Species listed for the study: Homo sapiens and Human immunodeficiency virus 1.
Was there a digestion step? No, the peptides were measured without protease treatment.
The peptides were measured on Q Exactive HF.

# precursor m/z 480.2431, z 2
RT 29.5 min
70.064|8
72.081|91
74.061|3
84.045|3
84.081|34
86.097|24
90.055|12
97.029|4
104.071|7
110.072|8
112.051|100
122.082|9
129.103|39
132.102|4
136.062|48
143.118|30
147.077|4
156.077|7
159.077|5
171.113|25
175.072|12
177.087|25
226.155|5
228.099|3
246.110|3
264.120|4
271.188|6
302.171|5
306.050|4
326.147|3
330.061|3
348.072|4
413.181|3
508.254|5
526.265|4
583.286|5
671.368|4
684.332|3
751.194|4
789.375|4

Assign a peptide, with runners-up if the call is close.
VASTHSISSA (almost certain, 99%)

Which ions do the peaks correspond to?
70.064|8 unknown
72.081|91 V immonium
74.061|3 T immonium
84.045|3 unknown
84.081|34 unknown
86.097|24 L/I immonium
90.055|12 y_1
97.029|4 unknown
104.071|7 unknown
110.072|8 H immonium
112.051|100 unknown
122.082|9 unknown
129.103|39 unknown
132.102|4 unknown
136.062|48 unknown
143.118|30 a_2
147.077|4 internal-SS-28
156.077|7 unknown
159.077|5 y_2-18
171.113|25 b_2
175.072|12 internal-SS
177.087|25 y_2
226.155|5 unknown
228.099|3 unknown
246.110|3 y_3-18
264.120|4 y_3
271.188|6 unknown
302.171|5 unknown
306.050|4 unknown
326.147|3 internal-STH
330.061|3 unknown
348.072|4 unknown
413.181|3 internal-STHS
508.254|5 unknown
526.265|4 unknown
583.286|5 b_6
671.368|4 unknown
684.332|3 y_7-18
751.194|4 unknown
789.375|4 y_8

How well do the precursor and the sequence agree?
A theoretical m/z of 480.2433 puts the error at -0.3 ppm.

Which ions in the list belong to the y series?
y1, y2, y3 and y8.